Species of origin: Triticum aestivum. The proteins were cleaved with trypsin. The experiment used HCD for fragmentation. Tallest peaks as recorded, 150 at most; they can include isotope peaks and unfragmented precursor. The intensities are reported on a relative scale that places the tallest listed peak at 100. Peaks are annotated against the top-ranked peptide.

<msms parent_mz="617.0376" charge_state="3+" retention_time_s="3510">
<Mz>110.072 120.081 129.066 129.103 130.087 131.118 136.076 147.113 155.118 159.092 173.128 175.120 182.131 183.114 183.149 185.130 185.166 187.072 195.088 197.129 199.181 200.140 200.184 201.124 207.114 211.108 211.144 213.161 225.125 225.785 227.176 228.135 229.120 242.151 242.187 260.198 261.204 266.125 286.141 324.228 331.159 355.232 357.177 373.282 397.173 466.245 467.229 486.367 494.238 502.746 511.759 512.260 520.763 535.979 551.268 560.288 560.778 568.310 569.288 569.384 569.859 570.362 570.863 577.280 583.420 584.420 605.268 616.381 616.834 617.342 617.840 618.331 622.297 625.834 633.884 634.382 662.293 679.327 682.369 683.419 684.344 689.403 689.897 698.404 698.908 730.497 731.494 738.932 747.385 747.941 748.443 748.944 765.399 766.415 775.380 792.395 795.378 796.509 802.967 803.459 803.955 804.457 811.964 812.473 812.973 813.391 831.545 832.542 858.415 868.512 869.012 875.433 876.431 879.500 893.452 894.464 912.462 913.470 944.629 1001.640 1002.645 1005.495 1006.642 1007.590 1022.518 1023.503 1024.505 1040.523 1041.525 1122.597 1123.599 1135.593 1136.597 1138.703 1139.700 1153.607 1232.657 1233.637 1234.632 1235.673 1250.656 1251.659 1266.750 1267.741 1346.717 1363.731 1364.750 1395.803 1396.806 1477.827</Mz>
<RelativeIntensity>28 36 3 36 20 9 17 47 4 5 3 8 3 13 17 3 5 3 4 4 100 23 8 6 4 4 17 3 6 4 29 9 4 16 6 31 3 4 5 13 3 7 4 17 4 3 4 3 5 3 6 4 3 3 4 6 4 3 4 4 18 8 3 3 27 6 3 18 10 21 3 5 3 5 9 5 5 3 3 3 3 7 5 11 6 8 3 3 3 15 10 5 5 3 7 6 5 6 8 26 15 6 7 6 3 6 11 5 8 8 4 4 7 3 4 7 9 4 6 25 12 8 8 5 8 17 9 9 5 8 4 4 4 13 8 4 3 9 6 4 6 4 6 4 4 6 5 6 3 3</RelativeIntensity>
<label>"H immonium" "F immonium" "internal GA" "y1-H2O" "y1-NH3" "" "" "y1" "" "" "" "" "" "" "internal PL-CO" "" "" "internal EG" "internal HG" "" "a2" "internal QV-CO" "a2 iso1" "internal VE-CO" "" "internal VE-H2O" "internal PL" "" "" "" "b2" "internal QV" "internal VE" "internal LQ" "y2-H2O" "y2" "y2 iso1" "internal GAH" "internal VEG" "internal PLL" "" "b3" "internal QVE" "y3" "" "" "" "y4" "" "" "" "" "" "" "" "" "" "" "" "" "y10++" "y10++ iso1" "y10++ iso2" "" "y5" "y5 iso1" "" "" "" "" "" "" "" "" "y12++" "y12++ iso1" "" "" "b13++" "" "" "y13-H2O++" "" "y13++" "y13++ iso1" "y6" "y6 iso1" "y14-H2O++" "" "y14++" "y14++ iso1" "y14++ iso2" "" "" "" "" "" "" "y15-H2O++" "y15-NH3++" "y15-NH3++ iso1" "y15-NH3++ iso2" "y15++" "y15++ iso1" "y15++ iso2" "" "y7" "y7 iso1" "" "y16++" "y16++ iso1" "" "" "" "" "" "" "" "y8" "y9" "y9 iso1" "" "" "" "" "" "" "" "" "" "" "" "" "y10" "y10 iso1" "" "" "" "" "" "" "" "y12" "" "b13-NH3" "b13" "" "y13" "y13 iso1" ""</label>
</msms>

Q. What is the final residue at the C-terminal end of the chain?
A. K (lysine).

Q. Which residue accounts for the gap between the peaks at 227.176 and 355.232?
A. The residue mass of glutamine (Q) is 128.059, which matches the gap of 128.056.

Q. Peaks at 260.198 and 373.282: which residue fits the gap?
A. With a residue mass of 113.084, leucine or isoleucine (L/I) matches the gap of 113.084.

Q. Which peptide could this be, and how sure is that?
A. ILQVEGAHGLTFPLLLK
Confidence: near certain, 99%
Alternatives: nothing close

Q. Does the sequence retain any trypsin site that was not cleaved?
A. No site was missed.